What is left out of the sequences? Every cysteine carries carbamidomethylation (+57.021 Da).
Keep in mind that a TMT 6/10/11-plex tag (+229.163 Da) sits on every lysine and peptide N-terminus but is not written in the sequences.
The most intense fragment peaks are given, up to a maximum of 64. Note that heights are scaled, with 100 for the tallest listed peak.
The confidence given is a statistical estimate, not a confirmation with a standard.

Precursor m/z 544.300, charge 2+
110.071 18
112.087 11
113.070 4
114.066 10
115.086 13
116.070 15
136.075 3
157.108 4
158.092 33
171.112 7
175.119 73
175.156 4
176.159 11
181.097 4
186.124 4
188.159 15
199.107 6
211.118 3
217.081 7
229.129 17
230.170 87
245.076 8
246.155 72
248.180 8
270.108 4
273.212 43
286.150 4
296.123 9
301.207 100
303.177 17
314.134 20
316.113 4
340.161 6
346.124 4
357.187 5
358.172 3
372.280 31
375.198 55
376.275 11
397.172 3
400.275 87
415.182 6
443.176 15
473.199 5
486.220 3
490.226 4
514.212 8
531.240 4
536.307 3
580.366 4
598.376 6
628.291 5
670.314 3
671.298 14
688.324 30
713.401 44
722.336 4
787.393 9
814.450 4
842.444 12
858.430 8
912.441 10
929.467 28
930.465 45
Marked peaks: {"175.12": "y1", "246.16": "y2", "375.20": "y3", "490.23": "y4", "688.32": "y6", "787.39": "y7", "301.21": "b1", "400.28": "b2", "598.38": "b4", "713.40": "b5", "842.44": "b6", "157.11": "y1-H2O", "158.09": "y1-NH3", "229.13": "y2-NH3", "357.19": "y3-H2O", "358.17": "y3-NH3", "473.20": "y4-NH3", "670.31": "y6-H2O", "671.30": "y6-NH3", "580.37": "b4-H2O", "273.21": "a1", "372.28": "a2", "814.45": "a6", "171.11": "int. PT-CO", "181.10": "int. PT-H2O", "199.11": "int. PT", "217.08": "int. TD", "245.08": "int. DE", "296.12": "int. PTD-H2O", "314.13": "int. PTD", "316.11": "int. DEA", "346.12": "int. TDE", "443.18": "int. PTDE", "514.21": "int. PTDEA", "112.09": "imm. R-NH3", "230.17": "whole tag"}
Top candidate: AVPTDEAR
Confidence: high
Close rivals: none close
Mods: only the fixed ones
Elemental formula: C43[13C]4H79N12[15N]O16
Calculated mass: 1086.5872 Da
Matched intensity: 76%
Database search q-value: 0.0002
Precursor neutral mass: 1086.585 Da
Residues whose order the peaks leave open: P3-T4

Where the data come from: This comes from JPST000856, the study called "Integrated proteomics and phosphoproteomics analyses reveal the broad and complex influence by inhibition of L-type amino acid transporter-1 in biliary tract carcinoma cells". The material is from Homo sapiens. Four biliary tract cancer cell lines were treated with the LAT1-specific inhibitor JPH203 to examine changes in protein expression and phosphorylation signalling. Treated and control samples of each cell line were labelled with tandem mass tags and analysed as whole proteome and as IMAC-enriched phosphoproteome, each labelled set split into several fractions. The digest was prepared with trypsin. The instrument was Q Exactive.